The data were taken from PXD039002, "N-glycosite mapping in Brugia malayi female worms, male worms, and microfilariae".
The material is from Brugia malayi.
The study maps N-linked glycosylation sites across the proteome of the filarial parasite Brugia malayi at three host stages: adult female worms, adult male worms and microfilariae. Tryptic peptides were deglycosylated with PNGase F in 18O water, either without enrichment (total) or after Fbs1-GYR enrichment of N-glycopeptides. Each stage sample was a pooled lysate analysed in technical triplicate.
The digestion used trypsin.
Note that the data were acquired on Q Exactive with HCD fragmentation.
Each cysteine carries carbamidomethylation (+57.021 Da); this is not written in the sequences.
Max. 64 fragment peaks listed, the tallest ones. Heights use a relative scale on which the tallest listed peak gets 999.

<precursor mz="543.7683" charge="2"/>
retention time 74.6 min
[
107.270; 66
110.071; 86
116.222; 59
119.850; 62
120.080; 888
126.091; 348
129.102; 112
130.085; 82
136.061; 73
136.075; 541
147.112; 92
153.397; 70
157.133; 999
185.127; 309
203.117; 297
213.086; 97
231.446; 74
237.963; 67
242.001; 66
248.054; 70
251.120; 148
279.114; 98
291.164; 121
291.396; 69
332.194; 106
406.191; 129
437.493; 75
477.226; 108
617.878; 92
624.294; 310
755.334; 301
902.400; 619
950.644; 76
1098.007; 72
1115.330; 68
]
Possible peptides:
  AIFMFADGSK: near certain
Mods: none | Chemical formula: C50H75N11O14S | Calculated mass: 1085.5216 Da | Mass error: +0.4 ppm | Matched intensity: 65% | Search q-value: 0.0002 | Order not fixed by the main ion series: A1-I2, G8-S9
Peaks accounted for: {"y1": 147.112, "y3": 291.164, "y4": 406.191, "y5": 477.226, "y6": 624.294, "y7": 755.334, "y8": 902.400, "b2": 185.127, "b3": 332.194, "y1-H2O": 129.102, "y1-NH3": 130.085, "a2": 157.133, "internal FM-CO": 251.120, "internal FM": 279.114, "imm F": 120.080}